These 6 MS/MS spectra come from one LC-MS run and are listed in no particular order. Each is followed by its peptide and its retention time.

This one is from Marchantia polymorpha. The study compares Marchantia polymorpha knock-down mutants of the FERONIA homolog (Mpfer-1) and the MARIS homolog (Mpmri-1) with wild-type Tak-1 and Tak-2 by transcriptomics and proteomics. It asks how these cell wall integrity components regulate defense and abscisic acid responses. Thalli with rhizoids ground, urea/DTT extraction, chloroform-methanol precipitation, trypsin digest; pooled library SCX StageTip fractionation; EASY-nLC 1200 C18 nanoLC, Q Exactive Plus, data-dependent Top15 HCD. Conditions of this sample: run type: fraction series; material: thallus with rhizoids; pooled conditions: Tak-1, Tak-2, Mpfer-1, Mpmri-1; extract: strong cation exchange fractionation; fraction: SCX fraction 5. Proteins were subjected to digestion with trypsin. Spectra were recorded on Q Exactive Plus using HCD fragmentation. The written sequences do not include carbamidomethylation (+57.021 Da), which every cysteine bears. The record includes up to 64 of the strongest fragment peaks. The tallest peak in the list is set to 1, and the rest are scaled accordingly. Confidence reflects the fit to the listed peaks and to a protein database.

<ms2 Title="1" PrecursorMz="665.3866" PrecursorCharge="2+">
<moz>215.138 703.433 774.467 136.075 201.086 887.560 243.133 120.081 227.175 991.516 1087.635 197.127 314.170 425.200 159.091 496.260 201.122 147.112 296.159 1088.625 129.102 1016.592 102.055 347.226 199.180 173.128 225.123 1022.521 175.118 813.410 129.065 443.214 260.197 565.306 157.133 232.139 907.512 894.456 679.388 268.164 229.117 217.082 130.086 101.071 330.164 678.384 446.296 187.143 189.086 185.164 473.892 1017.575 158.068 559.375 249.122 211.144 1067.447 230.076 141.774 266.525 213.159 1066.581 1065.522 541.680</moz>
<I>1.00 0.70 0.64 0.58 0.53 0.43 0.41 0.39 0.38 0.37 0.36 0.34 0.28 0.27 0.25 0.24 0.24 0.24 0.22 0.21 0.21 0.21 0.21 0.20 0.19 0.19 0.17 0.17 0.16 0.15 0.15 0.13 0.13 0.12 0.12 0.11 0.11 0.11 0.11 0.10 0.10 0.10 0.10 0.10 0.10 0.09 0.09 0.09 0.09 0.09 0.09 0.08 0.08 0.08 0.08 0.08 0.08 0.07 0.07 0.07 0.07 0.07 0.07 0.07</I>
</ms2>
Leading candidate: EIAELAGSLVSLK
Confidence: 99%
Fragment assignments:
101.071 → int AG-CO
102.055 → a1+
129.065 → int AG
129.102 → y1-H2O+
130.086 → y1-NH3+
147.112 → y1+
173.128 → int SL-CO
185.164 → int LV-CO
201.086 → int AE
201.122 → int SL
213.159 → int LV
215.138 → a2+
225.123 → b2-H2O+
243.133 → b2+
260.197 → y2+
296.159 → b3-H2O+
314.170 → b3+
347.226 → y3+
425.200 → b4-H2O+
443.214 → b4+
446.296 → y4+
559.375 → y5+
703.433 → y7+
774.467 → y8+
887.560 → y9+
1016.592 → y10+
1087.635 → y11+
Eluted at 84.7 min

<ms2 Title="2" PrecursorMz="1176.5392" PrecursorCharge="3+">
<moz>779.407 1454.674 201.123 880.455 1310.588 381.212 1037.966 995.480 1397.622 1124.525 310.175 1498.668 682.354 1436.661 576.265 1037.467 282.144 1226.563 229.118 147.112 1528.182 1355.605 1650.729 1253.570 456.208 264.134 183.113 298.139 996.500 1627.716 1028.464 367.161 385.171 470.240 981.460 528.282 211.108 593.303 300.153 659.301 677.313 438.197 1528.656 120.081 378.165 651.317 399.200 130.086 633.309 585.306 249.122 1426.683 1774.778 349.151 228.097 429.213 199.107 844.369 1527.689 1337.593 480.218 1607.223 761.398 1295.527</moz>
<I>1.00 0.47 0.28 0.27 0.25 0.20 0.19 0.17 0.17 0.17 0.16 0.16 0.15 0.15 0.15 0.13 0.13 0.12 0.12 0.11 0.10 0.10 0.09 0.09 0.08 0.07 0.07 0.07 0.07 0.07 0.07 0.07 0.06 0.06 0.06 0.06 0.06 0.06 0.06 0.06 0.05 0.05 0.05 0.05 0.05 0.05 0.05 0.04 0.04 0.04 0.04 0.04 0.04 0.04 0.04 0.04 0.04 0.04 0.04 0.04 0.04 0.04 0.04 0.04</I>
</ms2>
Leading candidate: EVSSASSDVIQHDVPTTFETSGEEDTPPGFAYK
Confidence: 99%
Fragment assignments:
120.081 → imm F
130.086 → y1-NH3+
147.112 → y1+
199.107 → int PT
201.123 → a2+
211.108 → b2-H2O+
229.118 → b2+
249.122 → int TF
282.144 → int PTT-H2O
298.139 → b3-H2O+
300.153 → int PTT
310.175 → y2+
378.165 → int TFE
381.212 → y3+
385.171 → b4-H2O+
399.200 → int PPGF
456.208 → b5-H2O+
470.240 → int PPGFA
480.218 → int QHDV
528.282 → y4+
576.265 → int PTTFE
585.306 → y5+
677.313 → int PTTFET
682.354 → y6+
779.407 → y7+
844.369 → b9-H2O+
880.455 → y8+
995.480 → y9+
1028.464 → y19-H2O++
1037.467 → y19++
1037.966 → y19++ M+1
1124.525 → y10+
1253.570 → y11+
1310.588 → y12+
1337.593 → b13-H2O+
1355.605 → b13+
1397.622 → y13+
1426.683 → a14+
1436.661 → b14-H2O+
1454.674 → b14+
1498.668 → y14+
1527.689 → y28++
1528.182 → y28++ M+1
1627.716 → y15+
1774.778 → y16+
Eluted at 81.1 min

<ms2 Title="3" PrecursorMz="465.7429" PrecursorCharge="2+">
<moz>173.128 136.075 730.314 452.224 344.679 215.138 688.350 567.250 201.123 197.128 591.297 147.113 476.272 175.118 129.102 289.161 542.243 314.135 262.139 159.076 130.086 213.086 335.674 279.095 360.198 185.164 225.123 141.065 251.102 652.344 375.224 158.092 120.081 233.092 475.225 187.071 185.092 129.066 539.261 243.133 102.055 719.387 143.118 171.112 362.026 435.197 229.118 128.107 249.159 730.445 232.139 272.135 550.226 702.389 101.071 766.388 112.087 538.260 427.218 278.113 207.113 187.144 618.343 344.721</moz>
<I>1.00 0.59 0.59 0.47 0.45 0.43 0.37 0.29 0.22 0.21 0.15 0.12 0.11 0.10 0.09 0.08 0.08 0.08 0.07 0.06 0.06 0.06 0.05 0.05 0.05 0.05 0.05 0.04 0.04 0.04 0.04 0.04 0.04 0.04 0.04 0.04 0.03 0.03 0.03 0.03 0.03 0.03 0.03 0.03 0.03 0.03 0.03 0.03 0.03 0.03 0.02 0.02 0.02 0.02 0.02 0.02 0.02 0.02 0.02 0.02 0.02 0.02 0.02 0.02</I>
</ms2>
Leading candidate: ELPDTLDK
Confidence: 99%
Fragment assignments:
102.055 → a1+
129.102 → y1-H2O+
130.086 → y1-NH3+
147.113 → y1+
215.138 → a2+
225.123 → b2-H2O+
243.133 → b2+
262.139 → y2+
314.135 → int PDT
335.674 → y6-H2O++
344.679 → y6++
375.224 → y3+
427.218 → int LPDT
476.272 → y4+
542.243 → int PDTLD
591.297 → y5+
688.350 → y6+
Eluted at 40.7 min

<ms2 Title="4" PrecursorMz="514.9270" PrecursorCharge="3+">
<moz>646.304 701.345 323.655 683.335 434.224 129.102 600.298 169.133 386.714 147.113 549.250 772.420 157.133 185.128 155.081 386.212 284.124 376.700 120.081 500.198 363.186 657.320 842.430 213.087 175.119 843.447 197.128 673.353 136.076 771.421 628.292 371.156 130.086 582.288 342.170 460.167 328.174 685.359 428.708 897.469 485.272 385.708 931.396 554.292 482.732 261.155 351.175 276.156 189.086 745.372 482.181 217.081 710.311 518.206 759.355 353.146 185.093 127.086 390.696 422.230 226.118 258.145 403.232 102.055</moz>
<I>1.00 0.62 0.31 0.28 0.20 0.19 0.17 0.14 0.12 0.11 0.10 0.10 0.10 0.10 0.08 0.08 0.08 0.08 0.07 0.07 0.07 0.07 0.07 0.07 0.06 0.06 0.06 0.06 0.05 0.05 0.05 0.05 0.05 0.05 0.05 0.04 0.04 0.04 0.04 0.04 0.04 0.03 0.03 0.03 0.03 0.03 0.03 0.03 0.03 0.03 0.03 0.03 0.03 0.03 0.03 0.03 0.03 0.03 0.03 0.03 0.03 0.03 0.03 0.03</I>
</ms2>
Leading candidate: KLDAGDTPVPDASEK
Confidence: 99%
Fragment assignments:
102.055 → imm E
129.102 → y1-H2O+
130.086 → y1-NH3+
147.113 → y1+
169.133 → int PV-CO
185.093 → int PD-CO
189.086 → int DT-CO
197.128 → int PV
213.087 → int PD
217.081 → int DT
258.145 → y2-H2O+
276.156 → y2+
284.124 → int PDA
323.655 → y6++
342.170 → b7-H2O++
351.175 → b7++
363.186 → y3+
371.156 → int GDTP
390.696 → b8-H2O++
434.224 → y4+
485.272 → b5+
500.198 → int PDASE
549.250 → y5+
582.288 → b6-H2O+
600.298 → b6+
628.292 → y6-H2O+
646.304 → y6+
673.353 → a7+
683.335 → b7-H2O+
701.345 → b7+
745.372 → y7+
842.430 → y8+
897.469 → b9+
Eluted at 37.6 min

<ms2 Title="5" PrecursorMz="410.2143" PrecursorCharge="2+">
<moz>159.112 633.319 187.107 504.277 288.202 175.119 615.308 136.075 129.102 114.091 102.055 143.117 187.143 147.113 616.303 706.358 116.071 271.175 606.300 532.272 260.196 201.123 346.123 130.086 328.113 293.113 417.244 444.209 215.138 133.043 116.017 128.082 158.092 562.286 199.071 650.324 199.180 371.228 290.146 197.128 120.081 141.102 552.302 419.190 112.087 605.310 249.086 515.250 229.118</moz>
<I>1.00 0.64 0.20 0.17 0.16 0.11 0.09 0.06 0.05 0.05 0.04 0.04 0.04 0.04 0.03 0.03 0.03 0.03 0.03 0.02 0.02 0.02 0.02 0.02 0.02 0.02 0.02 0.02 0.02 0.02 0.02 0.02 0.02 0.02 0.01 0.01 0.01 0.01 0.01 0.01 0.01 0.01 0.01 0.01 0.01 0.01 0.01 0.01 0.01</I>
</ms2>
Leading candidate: SVESEIR
Confidence: 99%
Fragment assignments:
102.055 → imm E
112.087 → imm R-NH3
158.092 → y1-NH3+
159.112 → a2+
175.119 → y1+
187.107 → b2+
201.123 → int VE-CO
229.118 → int VE
271.175 → y2-NH3+
288.202 → y2+
328.113 → int ESE-H2O
346.123 → int ESE
417.244 → y3+
504.277 → y4+
615.308 → y5-H2O+
633.319 → y5+
Eluted at 24.4 min

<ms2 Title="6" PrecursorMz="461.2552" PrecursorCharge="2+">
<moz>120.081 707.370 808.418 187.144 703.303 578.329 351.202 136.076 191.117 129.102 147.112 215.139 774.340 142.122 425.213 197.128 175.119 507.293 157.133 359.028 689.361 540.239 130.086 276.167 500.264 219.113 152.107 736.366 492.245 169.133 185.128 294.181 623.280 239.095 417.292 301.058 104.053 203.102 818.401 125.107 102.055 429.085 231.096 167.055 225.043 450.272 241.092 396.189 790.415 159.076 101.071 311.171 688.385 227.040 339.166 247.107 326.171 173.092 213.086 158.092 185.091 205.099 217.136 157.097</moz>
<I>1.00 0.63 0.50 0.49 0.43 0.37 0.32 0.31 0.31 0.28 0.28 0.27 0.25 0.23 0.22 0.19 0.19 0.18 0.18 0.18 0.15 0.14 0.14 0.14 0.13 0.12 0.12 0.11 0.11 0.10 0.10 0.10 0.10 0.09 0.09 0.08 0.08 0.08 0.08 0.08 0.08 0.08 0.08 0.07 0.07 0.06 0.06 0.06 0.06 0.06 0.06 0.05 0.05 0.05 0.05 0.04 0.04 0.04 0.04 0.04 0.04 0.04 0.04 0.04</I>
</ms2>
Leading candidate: LTEAGVGFK
Confidence: 99%
Fragment assignments:
102.055 → imm E
120.081 → imm F
129.102 → y1-H2O+
130.086 → y1-NH3+
147.112 → y1+
157.097 → int GV
187.144 → a2+
197.128 → b2-H2O+
203.102 → int TE-CO
213.086 → int TE-H2O
215.139 → b2+
231.096 → int TE
294.181 → y2+
326.171 → b3-H2O+
351.202 → y3+
450.272 → y4+
507.293 → y5+
578.329 → y6+
689.361 → y7-H2O+
707.370 → y7+
790.415 → y8-H2O+
808.418 → y8+
Eluted at 43.8 min